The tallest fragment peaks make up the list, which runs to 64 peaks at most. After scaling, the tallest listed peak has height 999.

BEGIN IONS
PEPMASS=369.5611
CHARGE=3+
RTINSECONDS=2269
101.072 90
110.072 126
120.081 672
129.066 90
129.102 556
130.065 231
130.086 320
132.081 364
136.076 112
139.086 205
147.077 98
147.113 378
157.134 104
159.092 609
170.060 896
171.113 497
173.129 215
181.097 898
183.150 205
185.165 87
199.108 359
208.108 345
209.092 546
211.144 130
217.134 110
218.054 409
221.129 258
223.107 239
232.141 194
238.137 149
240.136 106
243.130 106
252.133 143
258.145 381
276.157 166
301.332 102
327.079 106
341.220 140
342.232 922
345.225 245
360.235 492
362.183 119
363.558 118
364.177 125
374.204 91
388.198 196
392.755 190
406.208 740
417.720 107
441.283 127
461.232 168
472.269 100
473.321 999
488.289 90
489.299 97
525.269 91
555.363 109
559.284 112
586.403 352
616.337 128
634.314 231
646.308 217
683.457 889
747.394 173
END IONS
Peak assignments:
y1 147.113
y3 360.235
y4 473.321
y5 586.403
y6 683.457
y6^2 342.232
y7^2 392.755
y8^2 441.283
y1-H2O 129.102
y1-NH3 130.086
b2-H2O 208.108
b2-NH3 209.092
b4-H2O 406.208
b9-NH3^2 472.269
a1 101.072
precursor-H2O^3 363.558
Sequence: QPPTPLLGRK (99%)
Modified residues: none | Monoisotopic mass: 1105.6608 Da | Bonds covered: 7 of 9 | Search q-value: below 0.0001 | Protein match: Spectrin beta chain (Sptbn4, Q8VIE5) | Species: Mus musculus | Order not shown by the fragments: Q1-P2, G8-R9

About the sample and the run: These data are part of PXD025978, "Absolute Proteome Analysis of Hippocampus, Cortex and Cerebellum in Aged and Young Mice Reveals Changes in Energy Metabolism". The sample under study is from Mus musculus. Recorded for this sample: strain: C57BL/10J; extract: SDS lysate, MED FASP LysC and trypsin digest. The peptides result from digestion with trypsin. Fragmentation was carried out by HCD, with Q Exactive HF as the instrument.